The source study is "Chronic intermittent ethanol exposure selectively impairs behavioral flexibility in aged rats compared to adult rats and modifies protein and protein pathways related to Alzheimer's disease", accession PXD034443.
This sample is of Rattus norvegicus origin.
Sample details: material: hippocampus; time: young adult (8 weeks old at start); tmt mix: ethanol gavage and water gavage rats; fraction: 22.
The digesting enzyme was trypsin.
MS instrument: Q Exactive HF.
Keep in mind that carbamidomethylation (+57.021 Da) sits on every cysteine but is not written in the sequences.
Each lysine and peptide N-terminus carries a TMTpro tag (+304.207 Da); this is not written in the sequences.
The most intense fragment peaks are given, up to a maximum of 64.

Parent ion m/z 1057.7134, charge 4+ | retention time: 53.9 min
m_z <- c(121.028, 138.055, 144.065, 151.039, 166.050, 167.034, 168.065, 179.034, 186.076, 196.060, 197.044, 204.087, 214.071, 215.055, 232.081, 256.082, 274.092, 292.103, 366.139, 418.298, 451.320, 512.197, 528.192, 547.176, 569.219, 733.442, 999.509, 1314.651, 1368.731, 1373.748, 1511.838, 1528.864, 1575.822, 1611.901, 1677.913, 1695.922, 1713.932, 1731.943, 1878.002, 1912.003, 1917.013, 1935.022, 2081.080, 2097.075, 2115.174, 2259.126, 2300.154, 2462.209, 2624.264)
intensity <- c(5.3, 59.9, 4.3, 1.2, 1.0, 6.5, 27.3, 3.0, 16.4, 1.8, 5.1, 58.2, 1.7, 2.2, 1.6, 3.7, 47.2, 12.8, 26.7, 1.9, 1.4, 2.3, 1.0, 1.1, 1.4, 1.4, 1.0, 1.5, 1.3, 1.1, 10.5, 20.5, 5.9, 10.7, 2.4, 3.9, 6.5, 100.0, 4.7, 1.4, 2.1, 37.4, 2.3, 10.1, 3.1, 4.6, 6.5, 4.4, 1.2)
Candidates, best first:
* LSVECANK carrying about 2699 Da of N-glycan of unsettled composition (90%)
Precursor neutral mass: 4226.824 Da
Identified fragments: 1731.94 (Y1), 138.06 (oxonium HexNAc fragment), 204.09 (oxonium HexNAc), 274.09 (oxonium NeuAc-H2O), 1935.02 (Y2), 168.07 (oxonium HexNAc-2H2O), 366.14 (oxonium HexHexNAc), 1528.86 (Y0), 186.08 (oxonium HexNAc-H2O), 292.10 (oxonium NeuAc), 2097.08 (Y3), 2259.13 (Y4), 144.07 (oxonium HexNAc fragment), 418.30 (b1), 733.44 (b4), 451.32 (y1), 528.19 (oxonium Hex2HexNAc)